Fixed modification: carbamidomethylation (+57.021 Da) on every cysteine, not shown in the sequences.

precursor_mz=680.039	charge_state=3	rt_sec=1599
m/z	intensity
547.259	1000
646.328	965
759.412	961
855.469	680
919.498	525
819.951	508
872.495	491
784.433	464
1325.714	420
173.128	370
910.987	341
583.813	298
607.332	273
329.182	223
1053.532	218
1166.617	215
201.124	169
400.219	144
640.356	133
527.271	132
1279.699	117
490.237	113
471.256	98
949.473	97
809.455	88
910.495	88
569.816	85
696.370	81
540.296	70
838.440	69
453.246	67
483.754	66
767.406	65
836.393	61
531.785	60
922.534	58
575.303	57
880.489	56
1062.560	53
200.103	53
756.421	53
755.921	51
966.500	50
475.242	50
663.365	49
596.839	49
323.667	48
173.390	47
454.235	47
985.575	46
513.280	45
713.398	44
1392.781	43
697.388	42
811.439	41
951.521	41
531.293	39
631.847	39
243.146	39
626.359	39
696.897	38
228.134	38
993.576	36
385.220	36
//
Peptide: TVQAAGGKPENILLVGNNSR (prob. 0.99)
Modifications: none
Elemental formula: C86H148N28O29
Calculated mass: 2037.0967 Da
Matched intensity: 86%
Bonds covered: 12 of 19
Taxon: Ferrimicrobium acidiphilum
Peptide ends: one end was not made by the enzyme
Residues whose order the peaks leave open: T1-V2, G7-K8, P9-N11, N17-R20
Identified fragments: 173.128 is a2+; 200.103 is internal QA; 201.124 is b2+; 228.134 is internal VQ; 243.146 is internal GGK; 323.667 is y6++; 329.182 is b3+; 400.219 is b4+; 453.246 is b5-H2O+; 454.235 is b5-NH3+; 471.256 is b5+; 490.237 is y4+; 527.271 is b11++; 547.259 is y5+; 575.303 is b12-NH3++; 583.813 is b12++; 631.847 is b13-NH3++; 640.356 is b13++; 646.328 is y6+; 663.365 is y12++; 696.370 is b8-NH3+; 696.897 is b14++; 713.398 is b8+; 755.921 is y14++; 756.421 is y14++ iso1; 759.412 is y7+; 784.433 is y15++; 811.439 is y16-NH3++; 819.951 is y16++; 855.469 is y17++; 872.495 is y8+; 910.495 is y18-H2O++; 910.987 is y18-NH3++; 919.498 is y18++; 985.575 is y9+; 1053.532 is b11+; 1166.617 is b12+; 1279.699 is b13+; 1325.714 is y12+; 1392.781 is b14+

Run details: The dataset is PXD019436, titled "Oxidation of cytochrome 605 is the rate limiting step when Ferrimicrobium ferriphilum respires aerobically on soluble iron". This sample is of Ferrimicrobium acidiphilum DSM 19497 origin. Experimental condition: run type: fraction series; strain: DSM 19497; material: cells; fraction: basic reverse phase fraction 10. Digestion protease: trypsin. Acquired on Orbitrap Fusion with HCD.